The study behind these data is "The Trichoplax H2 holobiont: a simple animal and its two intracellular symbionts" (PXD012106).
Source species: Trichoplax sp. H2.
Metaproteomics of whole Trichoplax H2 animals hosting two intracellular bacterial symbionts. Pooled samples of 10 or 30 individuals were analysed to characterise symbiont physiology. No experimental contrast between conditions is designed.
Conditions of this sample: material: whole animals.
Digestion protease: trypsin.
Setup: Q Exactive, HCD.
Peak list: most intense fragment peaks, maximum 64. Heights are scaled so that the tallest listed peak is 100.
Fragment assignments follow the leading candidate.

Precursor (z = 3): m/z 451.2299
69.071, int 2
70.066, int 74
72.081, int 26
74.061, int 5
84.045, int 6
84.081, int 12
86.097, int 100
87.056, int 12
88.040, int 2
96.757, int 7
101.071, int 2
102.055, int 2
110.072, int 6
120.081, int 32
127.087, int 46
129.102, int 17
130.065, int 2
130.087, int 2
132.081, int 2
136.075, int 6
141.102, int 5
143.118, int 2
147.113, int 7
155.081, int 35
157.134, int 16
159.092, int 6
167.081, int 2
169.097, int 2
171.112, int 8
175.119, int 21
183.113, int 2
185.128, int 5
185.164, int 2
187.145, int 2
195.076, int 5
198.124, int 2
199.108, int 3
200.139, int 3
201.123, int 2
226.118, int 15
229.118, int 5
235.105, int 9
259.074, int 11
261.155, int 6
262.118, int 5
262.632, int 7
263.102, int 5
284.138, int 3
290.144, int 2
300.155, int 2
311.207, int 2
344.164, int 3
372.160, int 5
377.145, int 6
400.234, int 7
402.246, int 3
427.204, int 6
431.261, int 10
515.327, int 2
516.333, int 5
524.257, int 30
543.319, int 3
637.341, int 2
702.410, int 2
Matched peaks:
mz,ion
70.066,immonium P
86.097,immonium L/I
87.056,immonium N
88.040,immonium D
110.072,immonium H
120.081,immonium F
127.087,a2
141.102,internal PA-CO
155.081,b2
157.134,internal AI-CO
169.097,internal PA
175.119,y1
185.128,internal AI
198.124,a3
201.123,internal ID-CO
226.118,b3
229.118,internal ID
235.105,internal DF-CO
262.118,internal FN
262.632,y4 2+
263.102,internal DF
290.144,y2
300.155,internal AID
377.145,internal DFN
427.204,y3
524.257,y4
637.341,y5
Best candidate: GPAIDFNLPHDR
Reliability: almost certain
Mods: none | Mass error: -0.1 ppm | Intensity explained: 70% | Cleavages seen: 7 of 11 | Order taken from the database: G1-P2, I4-N7